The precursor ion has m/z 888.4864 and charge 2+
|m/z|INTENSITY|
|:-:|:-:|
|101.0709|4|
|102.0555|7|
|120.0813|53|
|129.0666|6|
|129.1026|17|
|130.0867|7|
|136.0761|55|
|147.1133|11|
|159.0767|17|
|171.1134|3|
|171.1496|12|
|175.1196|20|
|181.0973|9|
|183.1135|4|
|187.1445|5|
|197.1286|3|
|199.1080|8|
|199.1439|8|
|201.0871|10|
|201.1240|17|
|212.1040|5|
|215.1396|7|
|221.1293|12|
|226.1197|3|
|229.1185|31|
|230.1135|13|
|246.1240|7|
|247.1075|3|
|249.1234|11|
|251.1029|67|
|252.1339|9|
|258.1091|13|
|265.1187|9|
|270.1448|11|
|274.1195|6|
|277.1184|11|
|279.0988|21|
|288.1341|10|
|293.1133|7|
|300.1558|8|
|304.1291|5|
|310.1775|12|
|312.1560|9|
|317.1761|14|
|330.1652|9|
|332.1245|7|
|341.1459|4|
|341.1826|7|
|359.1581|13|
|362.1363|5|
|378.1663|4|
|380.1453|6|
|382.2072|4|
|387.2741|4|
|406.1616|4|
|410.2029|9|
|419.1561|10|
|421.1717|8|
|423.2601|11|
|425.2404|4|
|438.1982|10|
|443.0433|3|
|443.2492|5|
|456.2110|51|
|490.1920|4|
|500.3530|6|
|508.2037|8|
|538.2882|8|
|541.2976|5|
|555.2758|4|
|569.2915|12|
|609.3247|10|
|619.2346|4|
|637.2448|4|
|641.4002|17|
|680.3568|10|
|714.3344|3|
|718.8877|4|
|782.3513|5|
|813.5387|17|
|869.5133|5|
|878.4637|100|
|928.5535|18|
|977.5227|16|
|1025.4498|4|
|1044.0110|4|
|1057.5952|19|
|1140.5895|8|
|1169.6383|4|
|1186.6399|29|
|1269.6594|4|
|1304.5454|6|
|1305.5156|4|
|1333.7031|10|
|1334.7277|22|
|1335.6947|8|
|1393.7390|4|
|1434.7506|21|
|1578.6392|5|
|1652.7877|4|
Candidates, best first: {"IDITFEEDANKLIVR": "confident"}
Chemical formula: C79H130N20O26; Calculated monoisotopic mass: 1774.9465 Da; Backbone bonds with an ion: 10 of 14; Source protein: Chaperone protein HtpG (htpG, A0AAE6M825); Location: 62-76
Ions assigned: 102.0555: imm(E) | 120.0813: imm(F) | 175.1196: y1 | 201.1240: a2 | 229.1185: b2 | 312.1560: int DIT-H2O | 330.1652: int DIT | 378.1663: int TFE | 387.2741: y3 | 406.1616: int FEE | 425.2404: b4-H2O | 443.2492: b4 | 500.3530: y4 | 813.5387: y7 | 928.5535: y8 | 1057.5952: y9 | 1169.6383: y10-NH3 | 1186.6399: y10 | 1333.7031: y11 | 1434.7506: y12
Likely also present: DYTGAEYVPTAADLYK, charge 2, m/z 888.93; its peaks: 147.1133: y1 | 279.0988: b2 | 310.1775: y2 | 380.1453: b3 | 423.2601: y3 | 508.2037: b5 | 538.2882: y4 | 609.3247: y5 | 637.2448: b6 | 680.3568: y6 | 878.4637: y8 | 977.5227: y9 | 1140.5895: y10

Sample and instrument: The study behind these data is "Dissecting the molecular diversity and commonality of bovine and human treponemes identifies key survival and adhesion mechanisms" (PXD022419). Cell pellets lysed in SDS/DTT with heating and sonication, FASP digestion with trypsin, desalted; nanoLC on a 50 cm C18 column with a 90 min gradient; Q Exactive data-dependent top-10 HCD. The sample: material: cell pellet. The sample was digested using trypsin. Measurements were performed with Q Exactive as the instrument.